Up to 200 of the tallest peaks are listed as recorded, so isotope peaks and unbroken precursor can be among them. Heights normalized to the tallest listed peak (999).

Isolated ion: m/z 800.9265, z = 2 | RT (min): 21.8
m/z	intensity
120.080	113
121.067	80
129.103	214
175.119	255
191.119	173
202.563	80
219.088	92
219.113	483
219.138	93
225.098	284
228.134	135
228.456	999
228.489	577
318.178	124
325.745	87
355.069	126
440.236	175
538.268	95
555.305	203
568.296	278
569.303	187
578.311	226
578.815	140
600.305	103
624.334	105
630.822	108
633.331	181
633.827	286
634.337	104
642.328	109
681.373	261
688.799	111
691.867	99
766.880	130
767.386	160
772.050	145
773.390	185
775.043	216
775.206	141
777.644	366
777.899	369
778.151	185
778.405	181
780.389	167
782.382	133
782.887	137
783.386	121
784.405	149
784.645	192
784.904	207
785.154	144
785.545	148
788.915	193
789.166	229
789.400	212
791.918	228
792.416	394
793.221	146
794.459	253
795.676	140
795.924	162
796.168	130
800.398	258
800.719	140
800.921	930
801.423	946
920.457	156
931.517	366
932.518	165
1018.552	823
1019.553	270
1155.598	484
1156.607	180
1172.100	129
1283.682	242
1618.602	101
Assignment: AFVQHSHLIQHQR [very strong, 99%]
PTMs: none; Chemical formula: C71H109N25O18; Mass error: +0.1 ppm; Share of listed intensity explained: 51%; Cleavages seen: 10 of 12; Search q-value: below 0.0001; Source protein: Zinc finger protein 250 (ZNF250, P15622); Organism: Homo sapiens; Precursor neutral mass: 1599.838 Da; Order not shown by the fragments: A1-F2, H11-Q12
Peak assignments: 120.080 is imm(F), 175.119 is y1, 191.119 is a2, 219.113 is b2, 225.098 is int. HS, 228.134 is int. VQ, 318.178 is b3, 440.236 is y3, 568.296 is y4, 569.303 is y4 M+1, 578.311 is y9++, 578.815 is y9++ M+1, 633.331 is y10-H2O++, 633.827 is y10-NH3++, 642.328 is y10++, 681.373 is y5, 691.867 is y11++, 791.918 is precursor-H2O++, 792.416 is precursor-NH3++, 794.459 is y6, 800.921 is precursor++, 801.423 is precursor++ M+1, 920.457 is b8, 931.517 is y7, 932.518 is y7 M+1, 1018.552 is y8, 1019.553 is y8 M+1, 1155.598 is y9, 1156.607 is y9 M+1, 1283.682 is y10

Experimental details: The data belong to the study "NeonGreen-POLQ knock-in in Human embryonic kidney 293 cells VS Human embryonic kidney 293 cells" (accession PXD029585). The sample originates from Homo sapiens. The proteins were cleaved with trypsin. MS/MS on Orbitrap Exploris 480, fragmentation by HCD.